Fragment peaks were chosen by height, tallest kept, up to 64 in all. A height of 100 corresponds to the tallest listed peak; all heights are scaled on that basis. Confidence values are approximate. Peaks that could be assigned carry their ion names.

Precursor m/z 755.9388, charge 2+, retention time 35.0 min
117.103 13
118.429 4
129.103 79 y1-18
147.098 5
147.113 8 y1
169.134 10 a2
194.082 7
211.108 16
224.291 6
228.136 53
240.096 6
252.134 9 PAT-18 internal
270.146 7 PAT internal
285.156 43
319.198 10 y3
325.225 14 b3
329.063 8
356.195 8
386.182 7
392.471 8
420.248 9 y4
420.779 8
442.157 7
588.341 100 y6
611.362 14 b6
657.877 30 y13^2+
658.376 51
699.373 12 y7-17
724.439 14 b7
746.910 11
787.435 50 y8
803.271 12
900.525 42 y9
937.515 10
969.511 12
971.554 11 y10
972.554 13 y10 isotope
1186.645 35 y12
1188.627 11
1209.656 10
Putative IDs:
1. PVKSQAIAQPATTAK, probability 0.99
Chemical formula: C66H115N19O21
Precursor error: +7.6 ppm
Intensity explained: 60%
Bonds covered: 9 of 14
Precursor neutral mass: 1509.863 Da
Stretches of unproven order: P1-V2, S4-Q5, A8-Q9, P10-A11, T13-A14

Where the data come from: Species sampled: Homo sapiens. Frag. method: HCD.